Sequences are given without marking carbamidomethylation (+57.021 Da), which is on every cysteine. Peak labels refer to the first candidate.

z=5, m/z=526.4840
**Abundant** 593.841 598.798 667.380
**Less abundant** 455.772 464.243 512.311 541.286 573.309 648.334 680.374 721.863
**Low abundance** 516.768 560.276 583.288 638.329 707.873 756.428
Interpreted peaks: 455.772 is y(7)^2; 512.311 is y(8)^2 +L; 593.841 is y(9)^2 +Y; 667.380 is y(10)^2 +F; 464.243 is b(8)^2; 541.286 is b(10)^2 +PG; 598.798 is b(11)^2 +D; 648.334 is b(12)^2 +V; 721.863 is b(13)^2 +F; 756.428 is y(6)-17
Peptide candidates:
* RPPGREAYPGDVFYLHSRLLER - very likely
Mods: none | Molecular formula: C119H182N36O32 | Calculated monoisotopic mass: 2627.3721 Da | Precursor mass error: +4.4 ppm | Backbone bonds with an ion: 7 of 21 | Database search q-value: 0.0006 | Protein's organism: Arabidopsis thaliana | Precursor neutral mass: 2627.384 Da

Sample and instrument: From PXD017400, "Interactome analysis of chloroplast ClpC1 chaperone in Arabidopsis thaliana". Organism: Arabidopsis thaliana. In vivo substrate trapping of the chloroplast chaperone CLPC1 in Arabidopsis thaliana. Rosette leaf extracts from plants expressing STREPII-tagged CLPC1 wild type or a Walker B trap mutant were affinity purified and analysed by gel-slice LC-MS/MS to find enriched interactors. The sample: material: rosette leaf, StrepTactin affinity eluate. Digestion protease: trypsin. The peptides were measured on Q Exactive.